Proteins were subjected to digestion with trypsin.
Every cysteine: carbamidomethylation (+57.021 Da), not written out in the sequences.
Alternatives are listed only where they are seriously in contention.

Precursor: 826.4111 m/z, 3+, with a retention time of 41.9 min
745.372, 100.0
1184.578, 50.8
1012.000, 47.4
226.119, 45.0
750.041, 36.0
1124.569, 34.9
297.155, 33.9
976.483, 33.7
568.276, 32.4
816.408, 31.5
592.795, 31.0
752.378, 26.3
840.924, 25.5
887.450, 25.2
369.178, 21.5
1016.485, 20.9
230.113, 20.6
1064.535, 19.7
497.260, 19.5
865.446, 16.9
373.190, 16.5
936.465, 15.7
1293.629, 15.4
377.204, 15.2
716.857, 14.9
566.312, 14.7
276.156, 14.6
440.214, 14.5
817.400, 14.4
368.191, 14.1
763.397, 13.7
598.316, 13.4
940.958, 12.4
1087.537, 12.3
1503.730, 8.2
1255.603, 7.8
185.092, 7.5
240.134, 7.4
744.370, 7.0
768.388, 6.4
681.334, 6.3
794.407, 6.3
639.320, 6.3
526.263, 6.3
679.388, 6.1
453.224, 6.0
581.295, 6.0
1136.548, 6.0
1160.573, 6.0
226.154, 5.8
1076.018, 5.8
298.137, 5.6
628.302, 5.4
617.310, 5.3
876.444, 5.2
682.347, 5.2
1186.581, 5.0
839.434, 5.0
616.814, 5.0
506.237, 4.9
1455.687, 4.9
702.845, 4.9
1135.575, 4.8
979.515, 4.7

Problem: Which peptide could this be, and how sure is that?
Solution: SAAPQAAEAPKAEAPAEAAPAAETKE
Probability correct: 99%
Also possible: none found

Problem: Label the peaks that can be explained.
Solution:
* 745.372 = y7
* 1184.578 = y12
* 1012.000 = y21(2+)
* 226.119 = internal-PQ
* 750.041 = y23(3+)
* 1124.569 = y23(2+)
* 297.155 = internal-APQ
* 976.483 = y20(2+)
* 816.408 = y8
* 592.795 = y12(2+)
* 840.924 = y17(2+)
* 887.450 = y9
* 369.178 = internal-AEAP
* 1016.485 = y10
* 230.113 = b3
* 373.190 = y7(2+)
* 1293.629 = b14
* 377.204 = y3
* 276.156 = y2
* 440.214 = internal-PAEAA
* 368.191 = internal-AAPQ
* 598.316 = internal-PAAETK
* 940.958 = y19(2+)
* 1087.537 = y11
* 1255.603 = y13
* 240.134 = internal-AAP
* 526.263 = b6
* 226.154 = internal-PK
* 1076.018 = y22(2+)
* 298.137 = internal-EAP
* 628.302 = y13(2+)
* 876.444 = y18(2+)
* 1186.581 = y25-H2O(2+)
* 506.237 = y4
* 1455.687 = y15